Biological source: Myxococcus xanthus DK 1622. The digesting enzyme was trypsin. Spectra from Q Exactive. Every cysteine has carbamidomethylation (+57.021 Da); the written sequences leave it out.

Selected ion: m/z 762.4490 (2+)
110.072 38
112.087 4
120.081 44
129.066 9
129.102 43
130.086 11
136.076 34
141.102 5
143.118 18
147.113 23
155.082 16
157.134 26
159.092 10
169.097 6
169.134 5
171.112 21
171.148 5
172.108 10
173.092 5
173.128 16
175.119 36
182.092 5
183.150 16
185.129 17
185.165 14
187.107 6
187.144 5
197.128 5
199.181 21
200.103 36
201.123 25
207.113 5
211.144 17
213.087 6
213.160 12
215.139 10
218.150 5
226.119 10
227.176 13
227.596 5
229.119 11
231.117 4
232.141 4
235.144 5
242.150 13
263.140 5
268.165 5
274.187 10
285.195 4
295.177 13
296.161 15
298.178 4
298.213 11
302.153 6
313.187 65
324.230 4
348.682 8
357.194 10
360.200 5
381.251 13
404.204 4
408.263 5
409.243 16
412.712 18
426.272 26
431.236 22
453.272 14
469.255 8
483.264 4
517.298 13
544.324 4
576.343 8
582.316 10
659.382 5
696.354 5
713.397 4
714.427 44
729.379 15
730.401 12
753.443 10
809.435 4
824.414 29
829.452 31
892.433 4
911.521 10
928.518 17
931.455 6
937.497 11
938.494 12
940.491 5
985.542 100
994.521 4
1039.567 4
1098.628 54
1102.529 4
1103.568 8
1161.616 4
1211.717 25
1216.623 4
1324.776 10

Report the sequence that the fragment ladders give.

Precursor m/z 762.4490, charge 2+, neutral mass 1522.883 Da.

Beginning at water plus a proton (19.018), read the y ions from the C-terminus:
y1 175.119: +156.101 = R
y2 232.141: +57.022 = G
y3 360.200: +128.059 = Q
y4 431.236: +71.036 = A
y5 544.324: +113.088 = L/I
y7 714.427: +170.103 = perhaps A + V, or G + L/I (order unknown)
y8 829.452: +115.025 = D
y9 928.518: +99.066 = V
y10 985.542: +57.024 = G
y11 1098.628: +113.086 = L/I
y12 1211.717: +113.089 = L/I
Subtract the last y ion from the whole peptide (MH+): 312.17 = a gap that this step does not resolve

For the b series, read from the N-terminus and start from a proton (1.007):
b2 200.103: +199.096 = perhaps A + Q (order unknown)
b3 313.187: +113.084 = L/I
b4 426.272: +113.085 = L/I

Reading, N- to C-terminus: {199.096}LLLGVD{170.103}LAQGR (unresolved stretches are given as masses). Read L as L or I.

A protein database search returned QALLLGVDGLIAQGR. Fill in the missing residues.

QA accounts for the 199.096 gap (calc. 199.096).
GL accounts for the 170.103 gap (calc. 170.106).
Total: 1522.883 Da calculated, 1522.883 Da from the precursor.

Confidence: 0.99
Labelled peaks: 112.087: imm R-NH3, 172.108: a2, 175.119: y1, 182.092: b2-H2O, 200.103: b2, 232.141: y2, 285.195: a3, 295.177: b3-H2O, 296.161: b3-NH3, 298.213: internal-ALL, 313.187: b3, 360.200: y3, 408.263: b4-H2O, 409.243: b4-NH3, 426.272: b4, 431.236: y4, 544.324: y5, 714.427: y7, 753.443: precursor-H2O^2+, 829.452: y8, 928.518: y9, 985.542: y10, 1098.628: y11, 1211.717: y12